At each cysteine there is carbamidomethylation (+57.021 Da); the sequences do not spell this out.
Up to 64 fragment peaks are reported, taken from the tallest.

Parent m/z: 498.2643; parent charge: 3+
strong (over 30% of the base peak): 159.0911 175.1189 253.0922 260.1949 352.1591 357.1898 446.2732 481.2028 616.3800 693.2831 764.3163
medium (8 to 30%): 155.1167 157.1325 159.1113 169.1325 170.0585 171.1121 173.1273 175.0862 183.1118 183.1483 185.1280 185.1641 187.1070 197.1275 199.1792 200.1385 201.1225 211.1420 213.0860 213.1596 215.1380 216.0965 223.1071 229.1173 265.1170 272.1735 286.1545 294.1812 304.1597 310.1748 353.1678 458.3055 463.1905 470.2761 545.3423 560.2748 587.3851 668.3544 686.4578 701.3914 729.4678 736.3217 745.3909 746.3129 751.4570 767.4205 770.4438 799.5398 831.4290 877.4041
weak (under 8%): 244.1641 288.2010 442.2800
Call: DHVEPDAIAVWLK
Match confidence: 99%
Also possible: nothing close
Modifications: none
Elemental formula: C69H105N17O20
Backbone bonds with an ion: 9 of 12
Neutral mass: 1491.771 Da
Labelled peaks: 616.3800 is y5+, 764.3163 is b7+, 481.2028 is b4+, 159.0911 is Imm-W, 446.2732 is y3+, 352.1591 is b3+, 260.1949 is y2+, 253.0922 is b2+, 693.2831 is b6+, 357.1898 is int. AVW, 545.3423 is y4+, 157.1325 is int. AI-CO, 736.3217 is a7+, 201.1225 is int. VE-CO, 286.1545 is int. VW, 746.3129 is b7-H2O+, 729.4678 is y6+, 470.2761 is int. IAVW, 213.0860 is int. PD, 171.1121 is int. AV, 463.1905 is b4-H2O+, 185.1280 is int. AI, 877.4041 is b8+, 229.1173 is int. VE

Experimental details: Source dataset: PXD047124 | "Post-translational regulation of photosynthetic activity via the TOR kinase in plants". The origin of the sample is Nicotiana benthamiana. The sample: material: leaf; treatment: biotin labelling; time: 30 min; extract: streptavidin enrichment of biotinylated proteins. Proteins were digested with trypsin. Instrument = Q Exactive; fragmentation = HCD.